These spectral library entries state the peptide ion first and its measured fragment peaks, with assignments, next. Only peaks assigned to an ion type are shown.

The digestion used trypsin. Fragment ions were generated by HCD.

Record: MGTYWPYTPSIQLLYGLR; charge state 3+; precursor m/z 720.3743
- 136.08  716 (imm(Y))
- 157.10  128 (int PS-CO)
- 158.09  76 (y1-NH3+)
- 159.09  293 (imm(W))
- 167.08  147 (int PS-H2O)
- 175.12  351 (y1+)
- 185.09  272 (int PS)
- 189.07  101 (b2+)
- 233.13  322 (int PY-CO)
- 237.12  71 (int TY-CO)
- 242.15  147 (int IQ)
- 261.12  307 (int PY)
- 265.12  81 (int TY)
- 272.11  132 (b3-H2O+)
- 280.17  105 (int PSI-H2O)
- 288.20  66 (y2+)
- 290.12  175 (b3+)
- 298.18  91 (int PSI)
- 344.16  130 (int PYT-H2O)
- 345.23  427 (y3+)
- 350.15  138 (int YW)
- 362.17  388 (int PYT)
- 425.19  107 (a4+)
- 426.24  229 (int PSIQ)
- 435.17  119 (b4-H2O+)
- 453.18  98 (b4+)
- 491.27  99 (y4-NH3+)
- 508.29  918 (y4+)
- 539.32  74 (int PSIQL)
- 546.26  113 (int PYTPS)
- 580.35  156 (y10++)
- 611.27  192 (a5+)
- 621.25  167 (b5-H2O+)
- 621.37  999 (y5+)
- 639.26  299 (b5+)
- 734.46  965 (y6+)
- 736.31  125 (b6+)
- 845.49  167 (y7-NH3+)
- 862.52  933 (y7+)
- 899.38  72 (b7+)
- 975.61  225 (y8+)
- 982.41  132 (b8-H2O+)
- 1000.42  124 (b8+)
- 1062.64  315 (y9+)
- 1142.67  93 (y10-NH3+)
- 1159.69  928 (y10+)
- 1166.50  68 (b10-H2O+)
- 1260.73  155 (y11+)
Match probability: 99%

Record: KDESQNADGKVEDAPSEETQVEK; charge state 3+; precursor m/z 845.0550
- 129.10  999 (y1-H2O+)
- 130.09  117 (y1-NH3+)
- 147.11  276 (y1+)
- 186.13  121 (int GK)
- 226.12  111 (b2-H2O+)
- 230.11  88 (int TQ)
- 244.13  85 (b2+)
- 258.15  173 (y2-H2O+)
- 276.16  220 (y2+)
- 375.23  91 (y3+)
- 443.18  109 (b4-NH3+)
- 472.24  228 (int KVED)
- 523.75  193 (y9++)
- 577.78  103 (b11-H2O++)
- 586.32  117 (y5-H2O+)
- 586.78  153 (b11++)
- 587.28  155 (b11++ M+1)
- 604.33  135 (y5+)
- 651.30  126 (b12++)
- 702.32  73 (b6+)
- 708.82  186 (b13++)
- 733.38  116 (y6+)
- 744.34  143 (b14++)
- 773.35  144 (b7+)
- 888.37  266 (b8+)
- 945.39  139 (b9+)
- 949.45  166 (y8+)
- 1046.50  903 (y9+)
- 1073.49  112 (b10+)
- 1080.99  76 (y20++)
- 1117.54  237 (y10+)
- 1232.56  205 (y11+)
- 1361.61  214 (y12+)
- 1460.65  72 (y13+)
Match probability: 99%

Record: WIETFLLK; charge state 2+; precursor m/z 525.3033
- 120.08  751 (imm(F))
- 129.10  339 (y1-H2O+)
- 130.09  225 (y1-NH3+)
- 147.11  406 (y1+)
- 159.09  999 (imm(W))
- 233.17  61 (int FL-CO)
- 243.13  49 (int IE)
- 249.12  105 (int TF)
- 260.20  265 (y2+)
- 261.16  84 (int FL)
- 272.18  741 (a2+)
- 360.16  174 (int ETF-H2O)
- 362.21  120 (int TFL)
- 373.28  115 (y3+)
- 378.17  224 (int ETF)
- 491.25  158 (int IETF)
- 520.35  102 (y4+)
- 621.40  163 (y5+)
- 732.43  185 (y6-H2O+)
- 750.44  504 (y6+)
- 863.53  277 (y7+)
Match probability: 99%

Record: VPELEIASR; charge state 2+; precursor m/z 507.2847
- 112.09  49 (imm(R-NH3))
- 158.09  39 (y1-NH3+)
- 169.13  183 (a2+)
- 175.12  318 (y1+)
- 197.13  183 (b2+)
- 245.13  75 (y2-NH3+)
- 262.15  57 (y2+)
- 326.17  99 (b3+)
- 333.19  160 (y3+)
- 340.19  148 (int PEL)
- 446.27  372 (y4+)
- 448.74  95 (y8-H2O++)
- 457.75  603 (y8++)
- 469.23  122 (int PELE)
- 557.31  45 (y5-H2O+)
- 575.32  492 (y5+)
- 688.40  999 (y6+)
- 799.44  110 (y7-H2O+)
- 817.44  848 (y7+)
- 914.50  347 (y8+)
Match probability: 99%